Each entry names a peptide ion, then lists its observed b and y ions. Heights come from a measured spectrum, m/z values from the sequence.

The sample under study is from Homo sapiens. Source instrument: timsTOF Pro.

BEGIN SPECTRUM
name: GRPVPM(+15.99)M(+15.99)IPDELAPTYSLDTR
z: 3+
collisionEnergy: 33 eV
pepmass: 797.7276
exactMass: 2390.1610
"m/z","I(rel)","Ion"
"410.251","247","b(4)"
"428.214","367","y(7)^2+"
"457.733","220","b(8)^2+"
"476.740","999","y(8)^2+"
"506.259","788","b(9)^2+"
"591.310","422","y(5)"
"628.294","486","b(11)^2+"
"654.339","486","b(6)"
"684.836","504","b(12)^2+"
"720.355","431","b(13)^2+"
"739.362","596","y(13)^2+"
"801.375","623","b(7)"
"819.405","92","b(15)^2+"
"855.421","962","y(7)"
"914.459","101","b(8)"
"952.473","669","y(8)"
"1023.511","477","y(9)"
"1255.581","852","b(11)"
"1439.702","119","b(13)"
END SPECTRUM

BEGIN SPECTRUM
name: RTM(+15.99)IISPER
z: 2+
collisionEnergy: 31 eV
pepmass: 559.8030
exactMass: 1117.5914
"m/z","I(rel)","Ion"
"401.214","729","y(3)"
"488.246","909","y(4)"
"518.276","270","b(4)"
"601.330","400","y(5)"
"631.360","460","b(5)"
"714.414","999","y(6)"
"718.392","679","b(6)"
"861.450","400","y(7)"
"944.487","360","b(8)"
"962.498","450","y(8)"
END SPECTRUM

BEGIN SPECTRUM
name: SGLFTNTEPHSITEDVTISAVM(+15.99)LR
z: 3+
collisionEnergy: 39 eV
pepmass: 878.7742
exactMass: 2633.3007
"m/z","I(rel)","Ion"
"258.145","642","b(3)"
"435.238","530","y(3)"
"453.758","459","y(8)^2+"
"506.261","479","b(5)"
"534.307","112","y(4)"
"605.344","387","y(5)"
"692.376","999","y(6)"
"721.352","224","b(7)"
"805.460","581","y(7)"
"892.964","795","y(16)^2+"
"906.508","979","y(8)"
"971.973","428","b(18)^2+"
"1065.031","245","y(19)^2+"
"1115.555","530","y(20)^2+"
"1120.603","387","y(10)"
"1189.089","326","y(21)^2+"
END SPECTRUM

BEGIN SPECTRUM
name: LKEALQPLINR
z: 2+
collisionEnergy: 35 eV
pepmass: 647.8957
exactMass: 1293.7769
"m/z","I(rel)","Ion"
"242.186","156","b(2)"
"289.162","122","y(2)"
"371.229","93","b(3)"
"402.246","139","y(3)"
"442.266","217","b(4)"
"515.330","153","y(4)"
"555.350","261","b(5)"
"612.383","999","y(5)"
"683.409","371","b(6)"
"740.441","316","y(6)"
"780.461","75","b(7)"
"853.525","423","y(7)"
"893.545","237","b(8)"
"924.562","159","y(8)"
"1006.630","197","b(9)"
"1053.605","139","y(9)"
END SPECTRUM

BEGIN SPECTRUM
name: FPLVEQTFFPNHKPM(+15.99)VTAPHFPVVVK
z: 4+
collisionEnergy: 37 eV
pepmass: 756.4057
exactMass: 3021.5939
"m/z","I(rel)","Ion"
"245.128","384","b(2)"
"246.181","245","y(2)"
"345.250","517","y(3)"
"358.213","999","b(3)"
"413.253","496","y(7)^2+"
"457.281","203","b(4)"
"461.779","426","y(8)^2+"
"541.371","622","y(5)"
"586.324","573","b(5)"
"670.873","664","y(12)^2+"
"688.439","545","y(6)"
"714.382","454","b(6)"
"719.400","601","y(13)^2+"
"783.447","447","y(14)^2+"
"793.412","105","b(13)^2+"
"815.430","314","b(7)"
"825.498","272","y(7)"
"851.977","503","y(15)^2+"
"908.998","217","y(16)^2+"
"922.551","705","y(8)"
"957.525","377","y(17)^2+"
"962.498","643","b(8)"
"993.588","259","y(9)"
"1031.059","182","y(18)^2+"
"1109.567","370","b(9)"
"1155.117","286","y(20)^2+"
"1168.088","265","b(20)^2+"
"1219.146","84","y(21)^2+"
"1320.662","314","b(11)"
END SPECTRUM

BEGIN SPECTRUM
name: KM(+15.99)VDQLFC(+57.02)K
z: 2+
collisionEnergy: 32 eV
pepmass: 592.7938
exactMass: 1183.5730
"m/z","I(rel)","Ion"
"276.138","219","b(2)"
"307.143","999","y(2)"
"375.206","166","b(3)"
"454.212","374","y(3)"
"490.233","505","b(4)"
"567.296","95","y(4)"
"618.292","117","b(5)"
"695.354","148","y(5)"
"731.376","325","b(6)"
"810.381","307","y(6)"
"878.444","254","b(7)"
"909.450","357","y(7)"
"1038.475","222","b(8)"
"1056.485","318","y(8)"
END SPECTRUM

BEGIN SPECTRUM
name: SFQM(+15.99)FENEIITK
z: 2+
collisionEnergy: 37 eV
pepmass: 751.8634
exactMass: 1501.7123
"m/z","I(rel)","Ion"
"235.108","759","b(2)"
"248.160","795","y(2)"
"361.245","879","y(3)"
"363.166","999","b(3)"
"474.329","806","y(4)"
"510.202","698","b(4)"
"603.371","530","y(5)"
"657.270","445","b(5)"
"717.414","746","y(6)"
"786.313","325","b(6)"
"846.457","698","y(7)"
"993.525","421","y(8)"
"1029.398","120","b(8)"
"1140.561","963","y(9)"
END SPECTRUM

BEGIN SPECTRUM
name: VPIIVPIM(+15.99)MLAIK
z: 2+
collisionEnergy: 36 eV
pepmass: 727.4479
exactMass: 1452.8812
"m/z","I(rel)","Ion"
"310.213","999","b(3)"
"331.234","383","y(3)"
"423.297","899","b(4)"
"522.365","433","b(5)"
"732.502","166","b(7)"
"932.531","350","y(8)"
"1031.599","682","y(9)"
"1144.683","633","y(10)"
"1354.820","383","y(12)"
END SPECTRUM

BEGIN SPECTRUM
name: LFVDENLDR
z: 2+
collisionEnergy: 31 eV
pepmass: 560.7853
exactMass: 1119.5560
"m/z","I(rel)","Ion"
"261.160","212","b(2)"
"290.146","106","y(2)"
"360.228","117","b(3)"
"403.230","97","y(3)"
"475.255","71","b(4)"
"517.273","22","y(4)"
"646.315","411","y(5)"
"761.342","504","y(6)"
"860.411","999","y(7)"
"1007.479","201","y(8)"
END SPECTRUM

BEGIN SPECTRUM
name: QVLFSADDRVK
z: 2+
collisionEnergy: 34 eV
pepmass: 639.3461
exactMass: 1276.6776
"m/z","I(rel)","Ion"
"228.134","791","b(2)"
"341.218","702","b(3)"
"402.282","475","y(3)"
"488.287","228","b(4)"
"517.309","860","y(4)"
"575.319","950","b(5)"
"632.336","979","y(5)"
"703.373","999","y(6)"
"790.405","920","y(7)"
"937.474","821","y(8)"
"1050.558","485","y(9)"
"1149.626","99","y(10)"
END SPECTRUM

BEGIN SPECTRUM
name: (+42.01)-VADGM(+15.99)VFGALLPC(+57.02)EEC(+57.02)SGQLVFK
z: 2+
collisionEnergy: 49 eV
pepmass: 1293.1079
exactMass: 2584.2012
"m/z","I(rel)","Ion"
"294.181","676","y(2)"
"385.172","509","b(4)"
"393.250","509","y(3)"
"506.334","255","y(4)"
"532.207","901","b(5)"
"631.276","999","b(6)"
"634.392","715","y(5)"
"691.414","548","y(6)"
"778.344","245","b(7)"
"778.446","529","y(7)"
"835.365","783","b(8)"
"906.403","500","b(9)"
"938.476","264","y(8)"
"1019.487","353","b(10)"
"1132.571","441","b(11)"
"1356.592","450","y(11)"
"1453.645","558","y(12)"
"1566.729","108","y(13)"
"1679.813","617","y(14)"
END SPECTRUM

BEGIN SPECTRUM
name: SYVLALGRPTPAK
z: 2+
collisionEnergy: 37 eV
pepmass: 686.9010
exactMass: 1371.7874
"m/z","I(rel)","Ion"
"251.103","999","b(2)"
"315.203","317","y(3)"
"350.171","449","b(3)"
"463.255","277","b(4)"
"513.303","98","y(5)"
"534.292","148","b(5)"
"669.404","209","y(6)"
"726.426","913","y(7)"
"839.510","369","y(8)"
"860.499","169","b(8)"
"910.547","390","y(9)"
"1023.631","535","y(10)"
"1058.599","71","b(10)"
"1122.699","234","y(11)"
"1226.689","86","b(12)"
END SPECTRUM

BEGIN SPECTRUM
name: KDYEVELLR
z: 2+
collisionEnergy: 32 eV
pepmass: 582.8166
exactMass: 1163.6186
"m/z","I(rel)","Ion"
"244.129","63","b(2)"
"288.203","70","y(2)"
"401.287","305","y(3)"
"407.193","136","b(3)"
"530.330","999","y(4)"
"536.235","177","b(4)"
"629.398","412","y(5)"
"635.304","73","b(5)"
"758.441","509","y(6)"
"764.346","128","b(6)"
"877.430","65","b(7)"
"921.504","529","y(7)"
"1036.531","538","y(8)"
END SPECTRUM

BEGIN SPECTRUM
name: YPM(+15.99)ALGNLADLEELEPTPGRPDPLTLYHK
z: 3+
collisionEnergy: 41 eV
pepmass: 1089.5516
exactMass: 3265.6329
"m/z","I(rel)","Ion"
"284.172","999","y(2)"
"408.159","441","b(3)"
"447.235","147","y(3)"
"479.196","984","b(4)"
"592.280","661","b(5)"
"649.301","823","b(6)"
"661.367","691","y(5)"
"697.383","823","y(12)^2+"
"796.433","441","y(14)^2+"
"947.466","691","b(9)"
"1092.536","970","b(20)^2+"
"1196.113","558","y(21)^2+"
"1198.576","602","b(22)^2+"
"1252.655","955","y(22)^2+"
"1309.677","764","y(23)^2+"
"1338.187","573","y(24)^2+"
END SPECTRUM